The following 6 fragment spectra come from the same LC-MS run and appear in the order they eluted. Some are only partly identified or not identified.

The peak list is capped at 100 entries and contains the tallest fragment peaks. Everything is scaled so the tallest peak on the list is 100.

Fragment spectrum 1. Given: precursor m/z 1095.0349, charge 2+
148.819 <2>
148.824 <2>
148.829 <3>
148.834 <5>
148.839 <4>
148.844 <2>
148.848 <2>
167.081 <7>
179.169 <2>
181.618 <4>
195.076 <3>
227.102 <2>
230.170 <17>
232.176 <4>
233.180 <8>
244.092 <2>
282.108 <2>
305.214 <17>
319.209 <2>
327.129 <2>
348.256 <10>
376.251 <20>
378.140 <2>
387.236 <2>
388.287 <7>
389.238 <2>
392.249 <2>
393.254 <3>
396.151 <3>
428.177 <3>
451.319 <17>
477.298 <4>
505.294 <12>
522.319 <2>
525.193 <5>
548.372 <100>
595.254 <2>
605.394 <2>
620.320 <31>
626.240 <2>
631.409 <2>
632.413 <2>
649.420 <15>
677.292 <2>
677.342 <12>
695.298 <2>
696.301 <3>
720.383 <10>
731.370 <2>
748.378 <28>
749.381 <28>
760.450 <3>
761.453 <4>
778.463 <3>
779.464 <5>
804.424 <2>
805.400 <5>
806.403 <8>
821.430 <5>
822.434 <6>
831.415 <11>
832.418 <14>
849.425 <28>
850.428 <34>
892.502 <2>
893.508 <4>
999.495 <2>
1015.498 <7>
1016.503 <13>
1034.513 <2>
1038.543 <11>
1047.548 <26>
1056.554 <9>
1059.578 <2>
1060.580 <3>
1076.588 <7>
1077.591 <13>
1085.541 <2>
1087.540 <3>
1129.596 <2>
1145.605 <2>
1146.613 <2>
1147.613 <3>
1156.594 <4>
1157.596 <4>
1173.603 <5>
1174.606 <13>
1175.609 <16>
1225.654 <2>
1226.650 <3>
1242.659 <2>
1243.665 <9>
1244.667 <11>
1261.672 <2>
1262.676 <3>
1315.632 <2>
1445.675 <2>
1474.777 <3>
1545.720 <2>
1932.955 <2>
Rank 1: [TMTpro]-AEDGATPS[Phospho]PSNETPK[TMTpro]
Estimated probability: 98%
Modifications: a TMTpro tag on the N-terminus, phosphorylation on S8 and a TMTpro tag on K15 | Explained intensity: 48% | From protein: Myristoylated alanine-rich C-kinase substrate (MARCKS, P29966) | Position in protein: 138-152 | Neutral mass: 2188.055 Da
Assignments: {"244.09": "internal-NE", "305.21": "cleaved tag", "348.26": "a(1)", "376.25": "b(1)", "428.18": "internal-PSNE", "451.32": "y(1)", "477.30": "a(2)", "505.29": "b(2)", "548.37": "y(2)", "620.32": "b(3)", "631.41": "y(3)-H2O", "649.42": "y(3)", "677.34": "b(4)", "720.38": "a(5)", "748.38": "b(5)", "760.45": "y(4)-H2O", "778.46": "y(4)", "821.43": "a(6)", "831.42": "b(6)-H2O", "849.43": "b(6)", "892.50": "y(5)", "1015.50": "b(8)-H3PO4", "1076.59": "y(7)", "1145.61": "y(8)-H3PO4", "1146.61": "y(8)-H3PO4 isotope", "1147.61": "y(8)-H3PO4 2nd isotope", "1242.66": "y(9)-H3PO4"}

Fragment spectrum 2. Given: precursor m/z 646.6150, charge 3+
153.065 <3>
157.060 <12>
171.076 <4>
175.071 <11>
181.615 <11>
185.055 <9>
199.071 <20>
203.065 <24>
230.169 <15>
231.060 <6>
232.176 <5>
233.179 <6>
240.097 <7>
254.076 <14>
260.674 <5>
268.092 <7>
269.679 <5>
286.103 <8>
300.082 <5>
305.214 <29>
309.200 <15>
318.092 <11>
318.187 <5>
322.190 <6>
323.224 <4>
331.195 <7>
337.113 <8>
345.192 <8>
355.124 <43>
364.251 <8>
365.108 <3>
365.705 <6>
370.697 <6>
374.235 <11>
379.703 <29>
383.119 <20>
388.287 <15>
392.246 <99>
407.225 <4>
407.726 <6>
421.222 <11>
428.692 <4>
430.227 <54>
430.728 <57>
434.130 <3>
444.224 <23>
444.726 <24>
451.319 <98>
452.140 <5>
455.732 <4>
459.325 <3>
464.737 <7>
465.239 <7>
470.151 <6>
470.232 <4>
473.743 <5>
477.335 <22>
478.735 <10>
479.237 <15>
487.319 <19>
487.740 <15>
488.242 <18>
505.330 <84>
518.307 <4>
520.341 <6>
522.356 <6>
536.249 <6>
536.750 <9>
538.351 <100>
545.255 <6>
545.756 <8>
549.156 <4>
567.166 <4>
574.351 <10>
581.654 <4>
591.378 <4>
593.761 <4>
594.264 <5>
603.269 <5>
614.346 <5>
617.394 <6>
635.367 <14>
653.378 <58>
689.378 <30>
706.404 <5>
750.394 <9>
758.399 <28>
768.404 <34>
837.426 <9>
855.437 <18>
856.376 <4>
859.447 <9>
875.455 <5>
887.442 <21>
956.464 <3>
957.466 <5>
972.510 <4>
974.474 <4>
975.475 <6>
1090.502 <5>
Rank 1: [TMTpro]-SLS[Phospho]DS[Phospho]ESDDSK[TMTpro]
Estimated probability: 98%
Modifications: a TMTpro tag on the N-terminus, phosphorylation on S3, phosphorylation on S5 and a TMTpro tag on K11 | Explained intensity: 49% | From protein: Chromobox protein homolog 3 (CBX3, Q13185) | Position in protein: 93-103 | Neutral mass: 1936.823 Da
Assignments: {"175.07": "internal-SD-CO", "185.06": "internal-SD-H2O", "203.07": "internal-SD", "231.06": "internal-DD", "260.67": "y(2)-H2O++", "269.68": "y(2)++", "300.08": "internal-SDD-H2O", "305.21": "cleaved tag", "318.09": "internal-SDD", "318.19": "y(3)-H2O++", "364.25": "a(1)", "392.25": "b(1)", "451.32": "y(1)", "477.34": "a(2)", "487.32": "b(2)-H2O", "505.33": "b(2)", "520.34": "y(2)-H2O", "538.35": "y(2)", "574.35": "b(3)-H3PO4", "635.37": "y(3)-H2O", "653.38": "y(3)", "689.38": "b(4)-H3PO4", "750.39": "y(4)-H2O", "768.40": "y(4)", "837.43": "y(5)-H2O", "855.44": "y(5)", "856.38": "b(5)-H3PO4"}

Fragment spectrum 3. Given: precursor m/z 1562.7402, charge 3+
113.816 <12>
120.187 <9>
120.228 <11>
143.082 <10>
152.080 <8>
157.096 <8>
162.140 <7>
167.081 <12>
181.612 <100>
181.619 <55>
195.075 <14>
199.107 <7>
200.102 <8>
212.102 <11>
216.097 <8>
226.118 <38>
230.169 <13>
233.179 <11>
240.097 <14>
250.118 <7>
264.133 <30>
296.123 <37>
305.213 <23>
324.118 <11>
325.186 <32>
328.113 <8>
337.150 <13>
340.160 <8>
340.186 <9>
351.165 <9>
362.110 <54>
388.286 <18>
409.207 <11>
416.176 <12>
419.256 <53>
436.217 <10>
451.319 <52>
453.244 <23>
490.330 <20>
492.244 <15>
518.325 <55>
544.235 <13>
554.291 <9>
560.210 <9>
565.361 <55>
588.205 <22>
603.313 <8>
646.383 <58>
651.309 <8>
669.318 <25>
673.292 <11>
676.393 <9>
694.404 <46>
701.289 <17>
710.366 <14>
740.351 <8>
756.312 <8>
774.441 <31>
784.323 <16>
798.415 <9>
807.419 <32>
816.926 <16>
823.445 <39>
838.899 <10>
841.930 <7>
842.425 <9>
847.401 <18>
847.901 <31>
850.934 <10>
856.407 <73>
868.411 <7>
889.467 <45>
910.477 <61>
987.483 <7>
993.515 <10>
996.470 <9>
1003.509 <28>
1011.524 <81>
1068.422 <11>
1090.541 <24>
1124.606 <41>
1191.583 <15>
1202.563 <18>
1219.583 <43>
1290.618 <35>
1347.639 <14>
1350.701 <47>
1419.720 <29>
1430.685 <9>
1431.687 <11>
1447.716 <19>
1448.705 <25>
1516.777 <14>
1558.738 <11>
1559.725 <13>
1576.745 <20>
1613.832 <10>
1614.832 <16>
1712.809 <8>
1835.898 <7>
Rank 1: [TMTpro]-NVQQDNSEAGTQPQVQTDAQQTSQSPPS[Phospho]PELTSEENK[TMTpro]
Estimated probability: 99%
Modifications: a TMTpro tag on the N-terminus, phosphorylation on S28 and a TMTpro tag on K37 | Explained intensity: 67% | From protein: Heat shock protein 105 kDa (HSPH1, Q92598) | Position in protein: 530-566 | Neutral mass: 4685.199 Da
Assignments: {"200.10": "internal-AQ", "216.10": "internal-SQ", "226.12": "internal-QP", "305.21": "cleaved tag", "325.19": "internal-PQV", "340.19": "internal-PEL", "362.11": "internal-PPS[Phospho]", "416.18": "internal-QTDA", "419.26": "b(1)", "451.32": "y(1)", "453.24": "internal-QPQV", "490.33": "a(2)", "518.33": "b(2)", "554.29": "y(7)-NH3++", "565.36": "y(2)", "588.21": "internal-PPS[Phospho]PE", "646.38": "b(3)", "669.32": "internal-PQVQTD", "676.39": "y(3)-H2O", "694.40": "y(3)", "701.29": "internal-PPS[Phospho]PEL", "710.37": "y(10)-H3PO4++", "774.44": "b(4)", "807.42": "y(12)-H3PO4++", "823.45": "y(4)", "847.40": "y(12)-H2O++", "847.90": "y(12)-H2O++ isotope", "850.93": "y(13)-H3PO4++", "856.41": "y(12)++", "889.47": "b(5)", "910.48": "y(5)", "993.52": "y(6)-H2O", "1003.51": "b(6)", "1011.52": "y(6)", "1090.54": "b(7)", "1124.61": "y(7)", "1191.58": "a(8)", "1202.56": "b(8)-NH3", "1219.58": "b(8)", "1290.62": "b(9)", "1347.64": "b(10)", "1350.70": "y(9)", "1419.72": "y(10)-H3PO4", "1430.69": "b(11)-H2O", "1431.69": "b(11)-H2O isotope", "1516.78": "y(11)-H3PO4", "1558.74": "b(12)-H2O", "1559.73": "b(12)-NH3", "1576.75": "b(12)", "1613.83": "y(12)-H3PO4", "1614.83": "y(12)-H3PO4 isotope"}

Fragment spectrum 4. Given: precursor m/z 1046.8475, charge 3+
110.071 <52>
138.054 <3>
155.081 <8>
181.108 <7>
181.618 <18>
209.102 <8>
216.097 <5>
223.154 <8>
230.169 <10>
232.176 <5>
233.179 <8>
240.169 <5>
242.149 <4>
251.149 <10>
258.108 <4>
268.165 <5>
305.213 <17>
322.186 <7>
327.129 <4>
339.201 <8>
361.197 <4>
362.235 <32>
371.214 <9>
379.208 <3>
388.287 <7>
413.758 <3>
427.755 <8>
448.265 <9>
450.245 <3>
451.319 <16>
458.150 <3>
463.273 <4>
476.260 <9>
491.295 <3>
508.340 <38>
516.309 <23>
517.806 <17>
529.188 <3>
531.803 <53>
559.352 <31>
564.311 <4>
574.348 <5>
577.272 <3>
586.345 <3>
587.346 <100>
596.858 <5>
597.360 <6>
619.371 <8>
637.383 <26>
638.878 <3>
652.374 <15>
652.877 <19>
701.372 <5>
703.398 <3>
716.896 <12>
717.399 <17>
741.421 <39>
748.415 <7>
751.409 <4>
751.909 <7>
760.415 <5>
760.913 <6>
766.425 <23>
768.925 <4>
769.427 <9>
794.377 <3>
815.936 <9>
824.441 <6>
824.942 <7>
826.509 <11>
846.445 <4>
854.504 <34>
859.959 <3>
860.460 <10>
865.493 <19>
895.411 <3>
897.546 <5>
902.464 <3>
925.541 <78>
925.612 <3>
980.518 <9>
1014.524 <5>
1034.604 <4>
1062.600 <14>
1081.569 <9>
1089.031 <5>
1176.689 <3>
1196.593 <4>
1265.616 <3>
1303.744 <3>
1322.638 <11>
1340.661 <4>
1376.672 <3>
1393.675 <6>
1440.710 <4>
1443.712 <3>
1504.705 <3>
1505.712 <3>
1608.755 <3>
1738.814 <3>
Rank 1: [TMTpro]-GPGAPGLAHLQESQAGS[Phospho]DTDVEEGK[TMTpro]
Estimated probability: 99%
Modifications: a TMTpro tag on the N-terminus, phosphorylation on S17 and a TMTpro tag on K25 | Explained intensity: 78% | From protein: Mediator of DNA damage checkpoint protein 1 (MDC1, Q14676) | Position in protein: 360-384 | Neutral mass: 3137.521 Da
Assignments: {"110.07": "imm. H", "155.08": "internal-PG", "181.11": "internal-AH-CO", "209.10": "internal-AH", "216.10": "internal-SQ", "223.15": "internal-HL-CO", "242.15": "internal-LQ", "251.15": "internal-HL", "258.11": "internal-QE", "268.17": "internal-PGL", "305.21": "cleaved tag", "322.19": "internal-LAH", "339.20": "internal-APGL", "362.24": "b(1)", "379.21": "internal-HLQ", "450.25": "internal-AHLQ", "451.32": "y(1)", "476.26": "internal-PGLAH", "508.34": "y(2)", "516.31": "b(3)", "531.80": "b(9)++", "559.35": "a(4)", "587.35": "b(4)", "619.37": "y(3)-H2O", "637.38": "y(3)", "652.37": "b(11)++", "652.88": "b(11)++ isotope", "716.90": "b(12)++", "717.40": "b(12)++ isotope", "741.42": "b(6)", "748.42": "y(4)-H2O", "751.41": "b(13)-H2O++", "751.91": "b(13)-H2O++ isotope", "760.42": "b(13)++", "760.91": "b(13)++ isotope", "766.43": "y(4)", "824.44": "b(14)++", "824.94": "b(14)++ isotope", "826.51": "a(7)", "854.50": "b(7)", "859.96": "b(15)++", "865.49": "y(5)", "897.55": "a(8)", "925.54": "b(8)", "980.52": "y(6)", "1034.60": "a(9)", "1062.60": "b(9)", "1081.57": "y(7)", "1196.59": "y(8)", "1265.62": "y(9)-H3PO4", "1303.74": "b(11)", "1322.64": "y(10)-H3PO4", "1393.68": "y(11)-H3PO4", "1608.76": "y(13)-H3PO4"}

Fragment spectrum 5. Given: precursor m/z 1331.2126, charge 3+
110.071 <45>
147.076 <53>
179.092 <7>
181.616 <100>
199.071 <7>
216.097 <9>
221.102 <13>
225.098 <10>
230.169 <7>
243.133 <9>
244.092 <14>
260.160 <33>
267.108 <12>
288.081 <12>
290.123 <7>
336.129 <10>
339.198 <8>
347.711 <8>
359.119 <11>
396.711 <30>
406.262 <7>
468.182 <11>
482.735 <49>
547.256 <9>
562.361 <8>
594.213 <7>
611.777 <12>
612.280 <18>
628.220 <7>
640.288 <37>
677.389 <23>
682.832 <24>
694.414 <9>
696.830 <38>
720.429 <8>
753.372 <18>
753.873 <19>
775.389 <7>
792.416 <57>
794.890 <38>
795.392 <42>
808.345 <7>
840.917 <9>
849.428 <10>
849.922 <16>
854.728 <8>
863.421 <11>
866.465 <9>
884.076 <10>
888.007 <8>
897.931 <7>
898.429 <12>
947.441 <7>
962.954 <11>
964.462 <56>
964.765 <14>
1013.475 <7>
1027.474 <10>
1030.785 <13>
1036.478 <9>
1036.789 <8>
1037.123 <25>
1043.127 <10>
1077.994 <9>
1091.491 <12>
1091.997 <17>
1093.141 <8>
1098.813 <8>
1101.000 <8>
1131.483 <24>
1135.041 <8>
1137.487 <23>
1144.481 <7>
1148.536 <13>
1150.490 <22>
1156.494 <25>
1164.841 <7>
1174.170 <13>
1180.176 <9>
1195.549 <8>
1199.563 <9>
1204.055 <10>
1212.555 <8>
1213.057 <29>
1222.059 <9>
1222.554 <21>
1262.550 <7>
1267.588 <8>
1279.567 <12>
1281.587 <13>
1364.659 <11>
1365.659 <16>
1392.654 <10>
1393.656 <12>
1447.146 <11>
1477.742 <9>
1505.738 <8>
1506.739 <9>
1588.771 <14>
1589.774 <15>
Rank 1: [TMTpro]-TRDDGDEEGLLT[Phospho]HSEEELEHS[Phospho]QDTDADDGALQ
Estimated probability: 55%
Alternative assignments: [TMTpro]-TRDDGDEEGLLT[Phospho]HSEEELEHSQDT[Phospho]DADDGALQ, 20%; [TMTpro]-TRDDGDEEGLLT[Phospho]HS[Phospho]EEELEHSQDTDADDGALQ, 15%
Positional isomers that this scan does not fully resolve.
From protein: RNA-binding protein Raly (RALY, Q9UKM9) | Position in protein: 275-306 | Neutral mass: 3990.616 Da
Assignments (best match): {"110.07": "imm. H", "147.08": "y(1)", "216.10": "internal-QD-CO", "225.10": "internal-HS", "243.13": "y(2)-NH3", "244.09": "internal-QD", "260.16": "y(2)", "267.11": "internal-EH", "288.08": "internal-DDG", "339.20": "b(3)++", "359.12": "internal-ADDG", "396.71": "b(4)++", "406.26": "b(1)", "482.74": "b(6)++", "547.26": "b(7)++", "562.36": "b(2)", "611.78": "b(8)++", "640.29": "b(9)++", "677.39": "b(3)", "696.83": "b(10)++", "753.37": "b(11)++", "753.87": "b(11)++ isotope", "775.39": "b(4)-NH3", "792.42": "b(4)", "794.89": "b(12)-H3PO4++", "795.39": "b(12)-H3PO4++ isotope", "863.42": "b(13)-H3PO4++", "947.44": "b(6)-NH3", "964.46": "b(6)", "1222.55": "b(8)", "1262.55": "b(9)-NH3", "1279.57": "b(9)", "1364.66": "a(10)", "1365.66": "a(10) isotope", "1392.65": "b(10)", "1393.66": "b(10) isotope", "1477.74": "a(11)", "1505.74": "b(11)", "1506.74": "b(11) isotope", "1588.77": "b(12)-H3PO4", "1589.77": "b(12)-H3PO4 isotope"}

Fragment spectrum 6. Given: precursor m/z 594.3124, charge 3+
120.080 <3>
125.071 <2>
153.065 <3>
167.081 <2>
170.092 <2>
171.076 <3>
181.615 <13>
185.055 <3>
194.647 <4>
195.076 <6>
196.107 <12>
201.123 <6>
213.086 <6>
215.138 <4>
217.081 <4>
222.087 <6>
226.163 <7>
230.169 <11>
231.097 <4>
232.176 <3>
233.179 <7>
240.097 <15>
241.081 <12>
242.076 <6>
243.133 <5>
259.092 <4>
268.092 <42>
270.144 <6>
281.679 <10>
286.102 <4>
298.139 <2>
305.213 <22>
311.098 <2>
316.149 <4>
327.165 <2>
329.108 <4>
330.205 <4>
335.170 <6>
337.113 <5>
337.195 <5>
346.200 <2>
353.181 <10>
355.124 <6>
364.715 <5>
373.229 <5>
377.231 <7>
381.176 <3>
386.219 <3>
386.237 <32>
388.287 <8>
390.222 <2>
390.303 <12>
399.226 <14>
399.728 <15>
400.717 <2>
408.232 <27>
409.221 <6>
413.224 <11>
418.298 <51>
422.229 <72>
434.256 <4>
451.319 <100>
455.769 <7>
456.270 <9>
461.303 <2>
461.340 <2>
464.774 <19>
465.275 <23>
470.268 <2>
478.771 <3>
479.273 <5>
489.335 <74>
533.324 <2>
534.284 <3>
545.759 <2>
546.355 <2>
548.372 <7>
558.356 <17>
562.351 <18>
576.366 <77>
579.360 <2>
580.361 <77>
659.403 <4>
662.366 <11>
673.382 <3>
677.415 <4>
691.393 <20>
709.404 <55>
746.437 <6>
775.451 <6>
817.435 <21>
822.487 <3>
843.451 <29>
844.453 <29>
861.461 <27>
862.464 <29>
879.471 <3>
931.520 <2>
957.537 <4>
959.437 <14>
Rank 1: [TMTpro]-LASTS[Phospho]DIEEK[TMTpro]
Estimated probability: 90%
Alternative assignments: [TMTpro]-LAST[Phospho]SDIEEK[TMTpro], 10%
Positional isomers that this scan does not fully resolve.
Modifications: a TMTpro tag on the N-terminus, phosphorylation on S5 and a TMTpro tag on K10 | Explained intensity: 52% | From protein: Protein phosphatase 1 regulatory subunit 12A (PPP1R12A, O14974) | Position in protein: 505-514 | Neutral mass: 1779.915 Da
Assignments (best match): {"215.14": "internal-IE-CO", "226.16": "y(1)++", "231.10": "internal-EE-CO", "241.08": "internal-EE-H2O", "243.13": "internal-IE", "259.09": "internal-EE", "281.68": "y(2)-H2O++", "305.21": "cleaved tag", "346.20": "y(3)-H2O++", "390.30": "a(1)", "418.30": "b(1)", "451.32": "y(1)", "461.34": "a(2)", "489.34": "b(2)", "548.37": "a(3)", "558.36": "b(3)-H2O", "562.35": "y(2)-H2O", "576.37": "b(3)", "580.36": "y(2)", "659.40": "b(4)-H2O", "677.42": "b(4)", "691.39": "y(3)-H2O", "709.40": "y(3)", "746.44": "b(5)-H3PO4", "822.49": "y(4)", "861.46": "b(6)-H3PO4", "862.46": "b(6)-H3PO4 isotope", "959.44": "b(6)"}

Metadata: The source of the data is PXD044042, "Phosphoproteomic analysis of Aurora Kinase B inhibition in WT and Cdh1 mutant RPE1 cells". The biological material was derived from Homo sapiens. Urea lysis, reduction/alkylation, LysC/trypsin digestion, TMT16 labelling, pooling, Fe-NTA phosphopeptide enrichment, StageTip desalting; hrMS2 on Orbitrap Eclipse (flow-through fractionated by basic reverse phase for RTS-SPS-MS3). Recorded for this sample: strain: RPE1; material: cells; tmt mix: wild type and Cdh1 mutant, barasertib and untreated. The protease used was trypsin. Fragmentation was carried out by HCD, with Orbitrap Eclipse as the instrument.